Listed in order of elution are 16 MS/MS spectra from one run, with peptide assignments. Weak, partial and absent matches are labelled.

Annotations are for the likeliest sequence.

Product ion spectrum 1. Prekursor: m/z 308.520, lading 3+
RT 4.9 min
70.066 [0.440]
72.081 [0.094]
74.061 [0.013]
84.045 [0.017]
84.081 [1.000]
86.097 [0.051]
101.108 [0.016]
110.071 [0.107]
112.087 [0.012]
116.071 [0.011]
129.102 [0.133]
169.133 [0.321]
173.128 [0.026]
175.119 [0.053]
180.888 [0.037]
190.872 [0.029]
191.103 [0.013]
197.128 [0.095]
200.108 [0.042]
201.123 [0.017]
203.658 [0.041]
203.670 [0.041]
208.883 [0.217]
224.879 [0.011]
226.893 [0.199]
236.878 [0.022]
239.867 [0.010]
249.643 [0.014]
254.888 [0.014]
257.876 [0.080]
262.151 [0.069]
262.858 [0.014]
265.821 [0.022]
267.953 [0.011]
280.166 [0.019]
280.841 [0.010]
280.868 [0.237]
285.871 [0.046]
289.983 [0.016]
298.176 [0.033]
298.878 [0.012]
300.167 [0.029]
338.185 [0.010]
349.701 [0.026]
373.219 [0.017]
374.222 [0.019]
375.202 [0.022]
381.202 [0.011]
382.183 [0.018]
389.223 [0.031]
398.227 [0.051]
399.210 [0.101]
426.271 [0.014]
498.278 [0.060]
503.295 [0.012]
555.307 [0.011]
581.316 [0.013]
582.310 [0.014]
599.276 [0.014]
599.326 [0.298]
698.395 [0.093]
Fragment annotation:
70.066	imm P
72.081	imm V
74.061	imm T
84.081	imm K-NH3
101.108	a1
110.071	imm H
112.087	imm R-NH3
175.119	y1
191.103	y3-H2O^2+
200.108	y3^2+
249.643	y4^2+
262.151	y2
265.821	y7^3+
280.166	int PVT-H2O
298.176	int PVT
300.167	y5^2+
338.185	int TVH
349.701	y6^2+
381.202	y3-H2O
382.183	y3-NH3
389.223	y7-H2O^2+
398.227	y7^2+
399.210	y3
426.271	b4
498.278	y4
581.316	y5-H2O
599.326	y5
698.395	y6
Possible identities:
1. KPVTVHSR (99%)

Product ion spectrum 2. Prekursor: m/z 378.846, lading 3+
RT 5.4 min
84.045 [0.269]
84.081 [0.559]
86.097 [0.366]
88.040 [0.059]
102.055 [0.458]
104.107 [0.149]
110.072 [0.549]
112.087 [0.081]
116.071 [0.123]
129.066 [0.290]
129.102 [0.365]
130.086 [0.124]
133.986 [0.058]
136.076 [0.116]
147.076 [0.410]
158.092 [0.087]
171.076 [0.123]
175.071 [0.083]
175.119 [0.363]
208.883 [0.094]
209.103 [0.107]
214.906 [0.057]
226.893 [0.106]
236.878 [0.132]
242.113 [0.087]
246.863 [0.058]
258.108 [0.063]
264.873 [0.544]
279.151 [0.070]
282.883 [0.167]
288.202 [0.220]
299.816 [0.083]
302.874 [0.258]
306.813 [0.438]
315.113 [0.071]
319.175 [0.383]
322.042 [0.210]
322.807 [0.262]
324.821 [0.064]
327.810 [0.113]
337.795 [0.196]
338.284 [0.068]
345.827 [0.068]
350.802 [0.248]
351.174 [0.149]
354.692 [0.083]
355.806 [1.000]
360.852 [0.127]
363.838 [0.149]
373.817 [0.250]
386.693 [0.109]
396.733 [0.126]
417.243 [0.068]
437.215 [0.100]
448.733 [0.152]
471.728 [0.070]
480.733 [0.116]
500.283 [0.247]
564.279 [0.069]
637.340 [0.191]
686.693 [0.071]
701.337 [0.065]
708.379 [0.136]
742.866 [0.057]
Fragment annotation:
84.045	imm E-H2O
86.097	imm L/I
102.055	imm E
110.072	imm H
112.087	imm R-NH3
147.076	a2
158.092	y1-NH3
175.071	b2
175.119	y1
288.202	y2
319.175	y5-CH4SO^2+
351.174	y5^2+
354.692	y6-CH4SO^2+
386.693	y6^2+
417.243	y3
437.215	y7^2+
448.733	y8-CH4SO^2+
471.728	y8-H2O^2+
480.733	y8^2+
500.283	y4-CH4SO
564.279	y4
637.340	y5-CH4SO
701.337	y5
708.379	y6-CH4SO
Possible identities:
1. SSSTAHM[Oxidation]ELR (99%)

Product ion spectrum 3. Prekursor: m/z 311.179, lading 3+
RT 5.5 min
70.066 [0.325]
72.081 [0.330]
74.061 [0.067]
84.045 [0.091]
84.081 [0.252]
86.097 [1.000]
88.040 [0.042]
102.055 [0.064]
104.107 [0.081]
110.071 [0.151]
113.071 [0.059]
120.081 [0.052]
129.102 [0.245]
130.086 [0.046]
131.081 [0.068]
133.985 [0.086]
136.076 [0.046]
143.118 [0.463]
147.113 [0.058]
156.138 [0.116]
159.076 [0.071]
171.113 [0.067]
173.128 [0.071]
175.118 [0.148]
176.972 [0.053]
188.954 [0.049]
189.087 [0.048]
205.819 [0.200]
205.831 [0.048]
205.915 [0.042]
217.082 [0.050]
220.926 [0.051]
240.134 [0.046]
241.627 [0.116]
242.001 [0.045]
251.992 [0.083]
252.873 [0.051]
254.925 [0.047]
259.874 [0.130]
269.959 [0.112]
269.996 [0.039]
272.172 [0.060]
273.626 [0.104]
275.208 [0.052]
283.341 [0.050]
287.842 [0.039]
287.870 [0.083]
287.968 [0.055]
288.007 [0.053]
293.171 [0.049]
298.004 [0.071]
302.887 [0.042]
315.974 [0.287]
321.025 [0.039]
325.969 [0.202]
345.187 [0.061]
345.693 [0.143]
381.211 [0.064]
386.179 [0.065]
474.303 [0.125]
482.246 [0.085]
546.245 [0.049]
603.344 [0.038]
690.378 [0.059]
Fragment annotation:
74.061	y1^2+
84.045	imm E-H2O
84.081	imm K-NH3
86.097	imm L/I
102.055	imm E
129.102	y1-H2O
130.086	y1-NH3
143.118	a2
147.113	y1
171.113	b2
275.208	y2
293.171	y5-H2O^2+
345.693	y6^2+
381.211	y7^2+
474.303	y4
603.344	y5
690.378	y6
Possible identities:
1. GLASEAQKK (99%)

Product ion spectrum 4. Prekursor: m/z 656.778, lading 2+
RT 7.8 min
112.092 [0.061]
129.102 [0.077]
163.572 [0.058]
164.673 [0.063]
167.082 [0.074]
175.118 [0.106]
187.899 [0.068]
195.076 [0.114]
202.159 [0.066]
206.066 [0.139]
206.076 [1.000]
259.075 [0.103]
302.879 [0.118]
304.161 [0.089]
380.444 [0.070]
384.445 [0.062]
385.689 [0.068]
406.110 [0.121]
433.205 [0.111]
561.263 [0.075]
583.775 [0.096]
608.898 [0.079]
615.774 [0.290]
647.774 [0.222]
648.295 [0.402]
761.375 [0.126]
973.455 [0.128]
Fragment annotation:
175.118	y1
259.075	b2-NH3
304.161	y2
406.110	b3-NH3
433.205	y3
561.263	y4
647.774	precursor-H2O^2+
648.295	y5
761.375	y6
973.455	y8-CH4SO
Possible identities:
1. QM[Oxidation]M[Oxidation]ELSQEER (99%)

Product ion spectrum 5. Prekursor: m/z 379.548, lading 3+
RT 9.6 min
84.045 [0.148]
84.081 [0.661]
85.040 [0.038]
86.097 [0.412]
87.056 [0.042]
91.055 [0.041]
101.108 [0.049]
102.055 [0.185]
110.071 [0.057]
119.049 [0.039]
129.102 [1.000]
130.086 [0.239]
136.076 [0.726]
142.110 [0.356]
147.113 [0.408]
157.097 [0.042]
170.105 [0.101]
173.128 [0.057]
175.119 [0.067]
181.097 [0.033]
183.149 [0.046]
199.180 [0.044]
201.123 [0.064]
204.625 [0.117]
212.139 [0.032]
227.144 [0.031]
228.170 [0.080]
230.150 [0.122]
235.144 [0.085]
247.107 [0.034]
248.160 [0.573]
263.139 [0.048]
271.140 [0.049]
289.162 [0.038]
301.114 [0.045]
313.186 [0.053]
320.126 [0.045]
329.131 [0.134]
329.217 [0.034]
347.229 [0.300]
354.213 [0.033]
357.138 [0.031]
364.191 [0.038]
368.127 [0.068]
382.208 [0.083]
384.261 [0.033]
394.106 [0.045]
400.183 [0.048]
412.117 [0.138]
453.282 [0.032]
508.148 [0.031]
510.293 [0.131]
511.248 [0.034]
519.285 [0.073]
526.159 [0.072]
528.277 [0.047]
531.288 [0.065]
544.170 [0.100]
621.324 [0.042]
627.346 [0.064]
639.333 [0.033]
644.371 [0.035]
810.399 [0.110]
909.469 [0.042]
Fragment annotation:
84.045	imm E-H2O
84.081	imm K-NH3
87.056	imm N
101.108	imm K
102.055	imm E
129.102	y1-H2O
130.086	y1-NH3
136.076	imm Y
147.113	y1
228.170	b2
230.150	y2-H2O
248.160	y2
271.140	int VGN
301.114	int GNE
329.217	y3-H2O
347.229	y3
384.261	b4
400.183	int VGNE
510.293	y4
519.285	y9^2+
621.324	y5-H2O
627.346	b6
639.333	y5
810.399	y7
909.469	y8
Possible identities:
1. VKVGNEYVTK (99%)

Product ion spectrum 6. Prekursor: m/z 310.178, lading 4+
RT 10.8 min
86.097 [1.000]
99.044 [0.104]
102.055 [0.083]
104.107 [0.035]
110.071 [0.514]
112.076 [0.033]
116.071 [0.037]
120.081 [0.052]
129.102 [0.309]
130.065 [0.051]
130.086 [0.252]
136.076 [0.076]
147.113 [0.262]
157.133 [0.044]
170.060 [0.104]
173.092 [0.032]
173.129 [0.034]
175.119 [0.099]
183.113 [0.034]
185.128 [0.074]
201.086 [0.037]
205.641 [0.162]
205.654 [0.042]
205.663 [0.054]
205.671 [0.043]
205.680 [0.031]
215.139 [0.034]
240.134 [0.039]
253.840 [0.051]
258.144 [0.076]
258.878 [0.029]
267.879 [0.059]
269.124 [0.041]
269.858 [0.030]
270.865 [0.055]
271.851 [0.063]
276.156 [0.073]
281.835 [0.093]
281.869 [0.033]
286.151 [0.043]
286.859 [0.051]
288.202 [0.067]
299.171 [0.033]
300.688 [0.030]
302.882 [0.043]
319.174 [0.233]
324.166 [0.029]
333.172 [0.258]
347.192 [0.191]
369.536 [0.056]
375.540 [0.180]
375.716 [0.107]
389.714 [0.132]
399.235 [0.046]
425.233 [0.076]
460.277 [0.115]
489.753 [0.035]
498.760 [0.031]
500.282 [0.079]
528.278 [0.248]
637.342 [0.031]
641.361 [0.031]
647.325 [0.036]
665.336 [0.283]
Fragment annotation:
86.097	imm L/I
102.055	imm E
110.071	imm H
129.102	y1-H2O
130.086	y1-NH3
147.113	y1
157.133	int LA-CO
173.092	int AE-CO
185.128	int LA
201.086	int AE
215.139	a2
258.144	y2-H2O
276.156	y2
286.151	int ER
299.171	y5^2+
347.192	y3
375.540	y9^3+
389.714	b6^2+
399.235	b3
460.277	y4
528.278	int ERLE
641.361	b5
Possible identities:
1. LERLEHLAEK (99%)

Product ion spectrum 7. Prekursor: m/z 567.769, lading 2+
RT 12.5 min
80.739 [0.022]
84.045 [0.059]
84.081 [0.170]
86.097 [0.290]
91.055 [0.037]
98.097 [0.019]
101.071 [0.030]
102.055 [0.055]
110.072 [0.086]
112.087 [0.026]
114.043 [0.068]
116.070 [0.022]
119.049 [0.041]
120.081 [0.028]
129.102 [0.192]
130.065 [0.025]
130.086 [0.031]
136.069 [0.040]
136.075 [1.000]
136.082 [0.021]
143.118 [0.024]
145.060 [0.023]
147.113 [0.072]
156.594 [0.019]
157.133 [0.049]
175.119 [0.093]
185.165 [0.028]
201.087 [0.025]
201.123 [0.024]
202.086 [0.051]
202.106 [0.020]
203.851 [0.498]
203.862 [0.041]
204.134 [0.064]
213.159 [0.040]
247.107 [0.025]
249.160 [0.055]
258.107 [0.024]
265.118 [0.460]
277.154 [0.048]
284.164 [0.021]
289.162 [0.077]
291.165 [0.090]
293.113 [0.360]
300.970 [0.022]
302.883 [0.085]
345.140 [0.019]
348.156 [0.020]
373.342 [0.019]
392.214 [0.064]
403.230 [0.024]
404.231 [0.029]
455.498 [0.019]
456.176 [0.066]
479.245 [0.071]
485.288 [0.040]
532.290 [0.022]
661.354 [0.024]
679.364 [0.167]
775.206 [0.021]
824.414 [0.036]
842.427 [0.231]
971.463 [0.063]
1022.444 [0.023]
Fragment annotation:
84.045	imm E-H2O
84.081	imm K-NH3
86.097	imm L/I
102.055	imm E
129.102	y1-H2O
130.086	y1-NH3
136.075	imm Y
145.060	int SG
147.113	y1
201.123	int LS
204.134	y2
249.160	int YL-CO
265.118	a2
277.154	int YL
291.165	y3
293.113	b2
392.214	y4
456.176	b3
479.245	y5
661.354	y7-H2O
679.364	y7
824.414	y8-H2O
842.427	y8
971.463	y9
Possible identities:
1. YEYLSSTSGK (99%)

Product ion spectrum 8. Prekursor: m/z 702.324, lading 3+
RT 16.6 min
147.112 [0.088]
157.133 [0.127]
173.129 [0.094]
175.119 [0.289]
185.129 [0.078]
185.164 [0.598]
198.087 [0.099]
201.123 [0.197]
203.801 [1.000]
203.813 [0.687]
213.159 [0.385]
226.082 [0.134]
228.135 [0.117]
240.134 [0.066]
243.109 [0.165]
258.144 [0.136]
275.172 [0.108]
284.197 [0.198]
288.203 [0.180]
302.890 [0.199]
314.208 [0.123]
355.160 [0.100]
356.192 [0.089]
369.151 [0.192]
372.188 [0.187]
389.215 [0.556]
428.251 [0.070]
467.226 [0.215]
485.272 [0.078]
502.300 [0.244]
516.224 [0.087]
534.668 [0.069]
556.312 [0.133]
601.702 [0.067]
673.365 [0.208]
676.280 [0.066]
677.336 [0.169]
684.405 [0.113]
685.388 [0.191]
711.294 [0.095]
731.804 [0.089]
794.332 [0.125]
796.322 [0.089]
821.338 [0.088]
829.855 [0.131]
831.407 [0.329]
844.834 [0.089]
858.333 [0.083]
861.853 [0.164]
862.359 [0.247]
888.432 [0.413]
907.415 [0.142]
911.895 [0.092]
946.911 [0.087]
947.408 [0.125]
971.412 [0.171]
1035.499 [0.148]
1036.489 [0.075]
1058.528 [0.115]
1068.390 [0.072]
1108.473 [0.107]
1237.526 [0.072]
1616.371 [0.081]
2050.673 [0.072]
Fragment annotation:
175.119	y1
185.164	a2
213.159	b2
284.197	b3
467.226	y3
676.280	y10^2+
711.294	y5
731.804	y11-H2O^2+
794.332	y6-CH4SO
796.322	y12-NH3^2+
829.855	y13-CH4SO^2+
858.333	y6
861.853	y13^2+
862.359	y13^2+ isotope
907.415	y7-CH4SO
946.911	y15^2+
947.408	y15^2+ isotope
971.412	y7
1108.473	y8
1237.526	y9
Possible identities:
1. VLAVNQENEHLM[Oxidation]EDYER (99%)

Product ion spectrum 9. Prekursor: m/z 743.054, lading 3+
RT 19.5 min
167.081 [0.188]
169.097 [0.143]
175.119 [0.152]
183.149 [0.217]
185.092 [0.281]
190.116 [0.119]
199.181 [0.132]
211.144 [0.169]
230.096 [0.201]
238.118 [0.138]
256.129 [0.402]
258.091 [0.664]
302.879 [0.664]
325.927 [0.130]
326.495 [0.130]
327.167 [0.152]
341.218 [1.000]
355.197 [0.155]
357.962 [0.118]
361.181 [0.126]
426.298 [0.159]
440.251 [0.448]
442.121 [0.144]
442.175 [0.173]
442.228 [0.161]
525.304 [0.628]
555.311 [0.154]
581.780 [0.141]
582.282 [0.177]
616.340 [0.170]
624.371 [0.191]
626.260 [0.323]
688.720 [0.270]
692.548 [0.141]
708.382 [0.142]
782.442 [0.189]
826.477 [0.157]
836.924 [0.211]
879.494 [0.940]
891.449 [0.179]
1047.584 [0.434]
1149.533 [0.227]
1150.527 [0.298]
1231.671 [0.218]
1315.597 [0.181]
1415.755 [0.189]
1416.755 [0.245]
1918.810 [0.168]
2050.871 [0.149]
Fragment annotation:
167.081	int PS-H2O
169.097	b2-H2O
183.149	int PI-CO
185.092	int PS
211.144	int PI
230.096	int PC[Carbamidomethyl]-CO
256.129	b3-H2O
258.091	int PC[Carbamidomethyl]
327.167	b4-H2O
341.218	y3
355.197	int PSAV
440.251	y9^2+
442.175	int PC[Carbamidomethyl]PS
442.228	b5
525.304	y5
555.311	b6
616.340	y13^2+
624.371	y6
626.260	int PC[Carbamidomethyl]PSPS
708.382	y15^2+
782.442	y8
836.924	y17^2+
879.494	y9
891.449	b9-H2O
1047.584	y11
1231.671	y13
1415.755	y15
1416.755	y15 isotope
Possible identities:
1. VSSAPIPC[Carbamidomethyl]PSPSPAPSAVPSPPK (90%)

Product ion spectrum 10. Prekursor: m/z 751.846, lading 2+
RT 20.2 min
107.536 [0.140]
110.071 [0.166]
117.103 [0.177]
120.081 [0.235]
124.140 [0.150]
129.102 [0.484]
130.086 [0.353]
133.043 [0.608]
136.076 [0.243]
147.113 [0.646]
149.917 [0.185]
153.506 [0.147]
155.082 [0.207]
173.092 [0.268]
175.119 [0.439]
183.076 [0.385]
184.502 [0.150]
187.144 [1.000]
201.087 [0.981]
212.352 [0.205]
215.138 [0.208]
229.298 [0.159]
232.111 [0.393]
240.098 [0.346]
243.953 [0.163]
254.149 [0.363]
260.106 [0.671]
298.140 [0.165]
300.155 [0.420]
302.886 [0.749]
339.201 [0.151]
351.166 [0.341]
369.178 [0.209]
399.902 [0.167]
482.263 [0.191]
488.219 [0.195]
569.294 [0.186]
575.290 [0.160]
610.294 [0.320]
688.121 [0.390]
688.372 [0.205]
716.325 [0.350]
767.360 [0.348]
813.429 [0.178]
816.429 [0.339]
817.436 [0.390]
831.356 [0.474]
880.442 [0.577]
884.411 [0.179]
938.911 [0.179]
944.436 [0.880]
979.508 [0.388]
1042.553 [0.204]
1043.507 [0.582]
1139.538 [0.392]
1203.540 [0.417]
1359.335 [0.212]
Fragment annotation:
120.081	imm F
129.102	y1-H2O
130.086	y1-NH3
133.043	imm C(cam)
147.113	y1
173.092	a2
183.076	b2-H2O
201.087	b2
300.155	b3
482.263	y4
488.219	int C[Carbamidomethyl]VID
569.294	y5
716.325	y6
767.360	y7-CH4SO
831.356	y7
880.442	y8-CH4SO
944.436	y8
979.508	y9-CH4SO
1043.507	y9
1139.538	y10-CH4SO
1203.540	y10
Possible identities:
1. EAVC[Carbamidomethyl]VIDM[Oxidation]SSFTK (99%)

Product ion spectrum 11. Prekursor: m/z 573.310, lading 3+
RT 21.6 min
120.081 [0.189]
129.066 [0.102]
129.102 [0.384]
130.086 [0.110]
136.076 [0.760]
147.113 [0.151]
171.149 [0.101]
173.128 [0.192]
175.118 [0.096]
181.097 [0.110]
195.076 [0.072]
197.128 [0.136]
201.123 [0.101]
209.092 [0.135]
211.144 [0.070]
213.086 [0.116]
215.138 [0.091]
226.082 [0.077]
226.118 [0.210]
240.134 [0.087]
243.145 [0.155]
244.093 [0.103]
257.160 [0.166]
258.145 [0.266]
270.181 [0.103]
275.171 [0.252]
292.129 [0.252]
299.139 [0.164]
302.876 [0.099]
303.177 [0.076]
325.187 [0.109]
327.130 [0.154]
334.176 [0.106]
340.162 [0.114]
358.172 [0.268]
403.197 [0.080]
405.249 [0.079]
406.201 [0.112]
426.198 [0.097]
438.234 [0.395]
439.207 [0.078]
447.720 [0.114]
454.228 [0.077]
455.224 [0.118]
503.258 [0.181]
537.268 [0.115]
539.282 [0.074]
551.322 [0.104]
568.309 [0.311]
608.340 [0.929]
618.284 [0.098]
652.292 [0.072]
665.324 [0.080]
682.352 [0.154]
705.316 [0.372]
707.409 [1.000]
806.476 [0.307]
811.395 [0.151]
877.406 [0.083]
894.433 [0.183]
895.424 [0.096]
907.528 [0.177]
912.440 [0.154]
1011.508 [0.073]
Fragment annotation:
129.102	y1-H2O
130.086	y1-NH3
136.076	imm Y
147.113	y1
173.128	int TV-CO
201.123	int TV
211.144	int PL
213.086	int DP
226.082	int NE-H2O
226.118	b2-NH3
243.145	b2
244.093	int NE
257.160	y2-H2O
258.145	y2-NH3
270.181	int VGL
275.171	y2
292.129	int YQ
325.187	int PLN
334.176	int GLY
340.162	b3-H2O
358.172	b3
406.201	b7^2+
438.234	y3
447.720	b8-H2O^2+
454.228	int PLNE
455.224	b4
551.322	y4
568.309	b5
608.340	y5
665.324	b6-NH3
682.352	b6
707.409	y6
806.476	y7
811.395	b7
894.433	b8-H2O
895.424	b8-NH3
907.528	y8
912.440	b8
1011.508	b9
Possible identities:
1. NKDPLNETVVGLYQK (99%)

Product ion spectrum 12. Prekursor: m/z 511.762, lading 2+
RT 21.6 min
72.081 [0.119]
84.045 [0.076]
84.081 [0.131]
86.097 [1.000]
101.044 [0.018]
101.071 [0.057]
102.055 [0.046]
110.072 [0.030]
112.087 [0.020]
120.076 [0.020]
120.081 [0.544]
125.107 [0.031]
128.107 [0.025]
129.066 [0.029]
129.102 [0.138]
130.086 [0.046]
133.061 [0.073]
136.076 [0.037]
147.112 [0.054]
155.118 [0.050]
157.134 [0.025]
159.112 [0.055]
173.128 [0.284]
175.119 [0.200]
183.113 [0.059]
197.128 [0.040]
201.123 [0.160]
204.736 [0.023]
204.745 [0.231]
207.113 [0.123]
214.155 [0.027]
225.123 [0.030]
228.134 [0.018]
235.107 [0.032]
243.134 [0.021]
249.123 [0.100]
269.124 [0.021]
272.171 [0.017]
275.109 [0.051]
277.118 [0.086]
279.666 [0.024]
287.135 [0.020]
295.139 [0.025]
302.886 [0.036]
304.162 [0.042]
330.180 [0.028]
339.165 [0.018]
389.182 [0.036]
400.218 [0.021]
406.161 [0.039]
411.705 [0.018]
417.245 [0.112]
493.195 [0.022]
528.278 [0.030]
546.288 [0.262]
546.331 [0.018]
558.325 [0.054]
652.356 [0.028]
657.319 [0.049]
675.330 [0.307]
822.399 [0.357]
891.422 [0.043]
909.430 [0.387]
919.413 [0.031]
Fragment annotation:
84.045	imm E-H2O
86.097	imm L/I
102.055	imm E
112.087	imm R-NH3
120.081	imm F
173.128	a2
175.119	y1
183.113	b2-H2O
201.123	b2
207.113	int SF-CO
225.123	int EI-H2O
235.107	int SF
243.134	int EI
249.123	int FE-CO
277.118	int FE
287.135	y2-NH3
304.162	y2
330.180	b3-H2O
400.218	y3-NH3
406.161	int FEE
411.705	y6^2+
417.245	y3
493.195	int SFEE
528.278	y4-H2O
546.288	y4
657.319	y5-H2O
675.330	y5
822.399	y6
891.422	y7-H2O
909.430	y7
Possible identities:
1. LSFEEIER (99%)

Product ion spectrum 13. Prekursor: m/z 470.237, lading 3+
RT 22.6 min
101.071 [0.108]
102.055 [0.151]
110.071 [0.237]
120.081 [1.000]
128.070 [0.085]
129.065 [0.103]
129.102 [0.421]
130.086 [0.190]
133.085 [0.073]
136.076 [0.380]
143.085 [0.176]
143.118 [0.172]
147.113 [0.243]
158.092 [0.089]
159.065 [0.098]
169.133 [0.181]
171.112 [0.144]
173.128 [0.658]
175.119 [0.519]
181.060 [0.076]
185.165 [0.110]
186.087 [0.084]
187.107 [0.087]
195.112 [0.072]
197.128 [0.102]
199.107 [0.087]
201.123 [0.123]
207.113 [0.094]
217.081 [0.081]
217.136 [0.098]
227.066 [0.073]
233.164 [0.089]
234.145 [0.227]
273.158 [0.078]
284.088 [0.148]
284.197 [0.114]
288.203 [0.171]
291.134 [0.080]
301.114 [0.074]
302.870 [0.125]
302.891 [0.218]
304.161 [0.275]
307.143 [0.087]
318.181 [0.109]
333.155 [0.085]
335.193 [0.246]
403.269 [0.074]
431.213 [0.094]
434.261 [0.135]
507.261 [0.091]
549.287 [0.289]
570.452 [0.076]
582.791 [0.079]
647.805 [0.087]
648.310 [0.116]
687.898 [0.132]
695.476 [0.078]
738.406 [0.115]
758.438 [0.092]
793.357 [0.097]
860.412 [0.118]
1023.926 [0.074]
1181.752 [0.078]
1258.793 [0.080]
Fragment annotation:
101.071	imm Q
102.055	imm E
120.081	imm F
129.102	y1-H2O
130.086	y1-NH3
143.118	a2
147.113	y1
171.112	b2
234.145	y2
284.197	b3
301.114	int GQD
318.181	int GIF
333.155	int FGQ
335.193	y3
434.261	y4
549.287	y5
648.310	y12^2+
793.357	y7
860.412	b8
Possible identities:
1. IGIFGQDEDVTSK (99%)

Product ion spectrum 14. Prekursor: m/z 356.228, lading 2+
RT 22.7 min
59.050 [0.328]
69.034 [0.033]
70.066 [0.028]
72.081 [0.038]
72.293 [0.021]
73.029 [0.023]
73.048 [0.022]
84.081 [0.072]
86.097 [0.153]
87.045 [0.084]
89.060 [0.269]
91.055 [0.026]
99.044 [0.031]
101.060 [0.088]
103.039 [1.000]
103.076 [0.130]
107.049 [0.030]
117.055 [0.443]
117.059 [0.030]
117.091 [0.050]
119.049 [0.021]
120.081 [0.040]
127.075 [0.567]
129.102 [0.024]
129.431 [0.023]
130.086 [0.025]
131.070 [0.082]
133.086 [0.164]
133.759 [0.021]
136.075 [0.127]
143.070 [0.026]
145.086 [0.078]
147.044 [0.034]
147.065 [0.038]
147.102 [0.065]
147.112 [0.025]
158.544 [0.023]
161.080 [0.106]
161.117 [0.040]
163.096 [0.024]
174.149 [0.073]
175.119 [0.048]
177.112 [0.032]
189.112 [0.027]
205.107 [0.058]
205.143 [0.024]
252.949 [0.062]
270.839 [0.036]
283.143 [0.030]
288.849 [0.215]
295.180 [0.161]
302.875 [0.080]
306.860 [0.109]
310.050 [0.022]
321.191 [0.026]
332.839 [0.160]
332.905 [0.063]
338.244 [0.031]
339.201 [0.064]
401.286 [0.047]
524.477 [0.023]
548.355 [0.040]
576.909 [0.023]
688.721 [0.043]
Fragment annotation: nothing assigned
Possible identities: unidentified

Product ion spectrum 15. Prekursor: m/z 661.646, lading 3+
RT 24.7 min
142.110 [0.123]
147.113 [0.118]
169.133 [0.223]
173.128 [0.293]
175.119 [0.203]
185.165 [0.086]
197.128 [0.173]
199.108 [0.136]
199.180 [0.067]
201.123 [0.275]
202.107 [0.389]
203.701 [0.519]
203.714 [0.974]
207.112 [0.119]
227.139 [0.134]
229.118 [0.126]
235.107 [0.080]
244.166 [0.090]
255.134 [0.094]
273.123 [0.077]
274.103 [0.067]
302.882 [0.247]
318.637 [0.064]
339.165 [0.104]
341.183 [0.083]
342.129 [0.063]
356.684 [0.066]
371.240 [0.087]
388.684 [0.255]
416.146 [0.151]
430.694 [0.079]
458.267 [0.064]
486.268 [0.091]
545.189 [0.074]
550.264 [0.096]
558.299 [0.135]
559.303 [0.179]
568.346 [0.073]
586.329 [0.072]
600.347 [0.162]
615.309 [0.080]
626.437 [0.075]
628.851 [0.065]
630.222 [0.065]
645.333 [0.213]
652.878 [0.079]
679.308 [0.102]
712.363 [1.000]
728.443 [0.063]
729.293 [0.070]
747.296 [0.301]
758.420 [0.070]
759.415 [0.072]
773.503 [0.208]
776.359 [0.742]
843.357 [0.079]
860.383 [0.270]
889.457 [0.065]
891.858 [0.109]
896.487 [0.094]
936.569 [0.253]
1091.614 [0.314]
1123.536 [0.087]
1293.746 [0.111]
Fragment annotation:
175.119	y1
201.123	a2
229.118	b2
342.129	int PED
356.684	y6-CH4SO^2+
371.240	y3-CH4SO
388.684	y6^2+
486.268	y4-CH4SO
550.264	y4
615.309	y5-CH4SO
679.308	y5
712.363	y6-CH4SO
729.293	b6-H2O
747.296	b6
776.359	y6
843.357	b7-NH3
860.383	b7
896.487	y8-CH4SO
1123.536	y9
Possible identities:
1. VEM[Oxidation]ENQIYAIPEDIM[Oxidation]R (99%)

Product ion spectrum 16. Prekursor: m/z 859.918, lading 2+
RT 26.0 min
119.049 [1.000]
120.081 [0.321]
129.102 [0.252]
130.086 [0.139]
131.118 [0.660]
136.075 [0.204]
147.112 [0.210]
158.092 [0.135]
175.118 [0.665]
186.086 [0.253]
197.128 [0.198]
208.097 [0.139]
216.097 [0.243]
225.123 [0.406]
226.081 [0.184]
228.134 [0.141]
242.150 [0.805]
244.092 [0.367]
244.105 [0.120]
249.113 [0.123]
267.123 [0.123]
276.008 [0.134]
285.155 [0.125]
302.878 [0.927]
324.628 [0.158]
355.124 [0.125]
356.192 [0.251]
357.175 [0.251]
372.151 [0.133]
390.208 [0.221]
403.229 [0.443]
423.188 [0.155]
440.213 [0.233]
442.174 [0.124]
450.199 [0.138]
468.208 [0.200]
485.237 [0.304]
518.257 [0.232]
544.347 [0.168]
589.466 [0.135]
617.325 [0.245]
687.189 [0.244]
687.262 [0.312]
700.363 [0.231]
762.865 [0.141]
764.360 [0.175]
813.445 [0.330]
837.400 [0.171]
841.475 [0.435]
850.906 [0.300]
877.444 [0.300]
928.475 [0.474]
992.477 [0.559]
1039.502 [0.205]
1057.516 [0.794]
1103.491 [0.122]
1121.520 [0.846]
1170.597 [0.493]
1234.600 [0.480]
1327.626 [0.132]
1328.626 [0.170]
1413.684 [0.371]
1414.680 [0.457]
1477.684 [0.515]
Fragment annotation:
158.092	y1-NH3
175.118	y1
225.123	b2-NH3
242.150	b2
356.192	b3
357.175	int NEI
372.151	int QNE
403.229	y3
468.208	b4-NH3
485.237	b4
518.257	y4
617.325	y5
700.363	y6-CH4SO
764.360	y6
813.445	y7-CH4SO
850.906	precursor-H2O^2+
877.444	y7
928.475	y8-CH4SO
992.477	y8
1057.516	y9-CH4SO
1121.520	y9
1170.597	y10-CH4SO
1234.600	y10
1413.684	y12-CH4SO
1414.680	y12-CH4SO isotope
1477.684	y12
Possible identities:
1. LQNEIEDLM[Oxidation]VDVER (99%)

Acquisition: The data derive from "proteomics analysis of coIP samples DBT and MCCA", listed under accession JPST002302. The biological material was derived from Mus musculus. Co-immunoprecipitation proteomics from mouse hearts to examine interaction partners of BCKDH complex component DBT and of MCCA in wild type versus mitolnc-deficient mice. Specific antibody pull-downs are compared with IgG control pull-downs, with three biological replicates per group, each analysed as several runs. Experimental condition: treatment: IgG control pull-down. The proteins underwent trypsin digestion. MS instrument: Q Exactive | fragmentation: HCD.